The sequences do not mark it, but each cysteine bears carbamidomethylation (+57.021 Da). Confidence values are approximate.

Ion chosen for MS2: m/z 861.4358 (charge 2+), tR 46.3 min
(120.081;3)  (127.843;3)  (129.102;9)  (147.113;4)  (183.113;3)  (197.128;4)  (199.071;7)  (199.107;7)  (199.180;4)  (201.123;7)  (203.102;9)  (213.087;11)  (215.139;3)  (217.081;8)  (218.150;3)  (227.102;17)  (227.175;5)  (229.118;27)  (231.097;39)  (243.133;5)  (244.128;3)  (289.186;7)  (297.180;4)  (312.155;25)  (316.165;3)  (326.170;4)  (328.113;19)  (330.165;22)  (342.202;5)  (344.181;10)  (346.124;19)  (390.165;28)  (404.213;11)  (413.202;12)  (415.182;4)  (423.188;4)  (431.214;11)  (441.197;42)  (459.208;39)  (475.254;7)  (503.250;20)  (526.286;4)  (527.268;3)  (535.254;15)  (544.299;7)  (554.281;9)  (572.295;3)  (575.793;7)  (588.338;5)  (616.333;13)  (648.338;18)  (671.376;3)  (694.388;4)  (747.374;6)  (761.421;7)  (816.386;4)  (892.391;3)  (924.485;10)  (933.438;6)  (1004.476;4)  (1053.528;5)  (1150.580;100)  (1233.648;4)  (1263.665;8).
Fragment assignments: y1-H2O (129.102); y1 (147.113); internal DT-H2O (199.071); internal PE-CO (199.107); internal IL-CO (199.180); a2 (201.123); internal TE-CO (203.102); internal TE-H2O (213.087); internal EI-CO (215.139); internal DT (217.081); y2 (218.150); internal PE (227.102); internal IL (227.175); b2 (229.118); internal TE (231.097); internal EI (243.133); y3 (289.186); b3-H2O (312.155); internal TEI-H2O (326.170); internal DTE-H2O (328.113); b3 (330.165); internal TEI (344.181); internal DTE (346.124); internal PEY (390.165); y4 (404.213); a4 (431.214); b4-H2O (441.197); b4 (459.208); internal IPEY (503.250); y9++ (527.268); y5 (535.254); a5 (544.299); b5-H2O (554.281); b5 (572.295); y10++ (575.793); internal PEYIL (616.333); y6 (648.338); y13++ (747.374); y7 (761.421); y8 (924.485); y9 (1053.528); y10 (1150.580); y11 (1263.665)
Candidate: LDTEIPEYILMDAAK (0.99)
Chemical formula: C77H124N16O26S; Theoretical neutral mass: 1720.8593 Da; Bond coverage: 13 of 14; Residues whose order the peaks leave open: L1-D2

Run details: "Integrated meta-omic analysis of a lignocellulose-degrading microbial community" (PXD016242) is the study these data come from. Sample conditions: organism: SEM1b microbial consortium (Ruminiclostridium thermocellum, Coprothermobacter proteolyticus, Methanothermobacter thermautotrophicus and others); material: cells from culture; medium: spruce cellulose medium; time: 13 h. The digesting enzyme was trypsin. The instrument was Q Exactive, and the fragmentation method was HCD.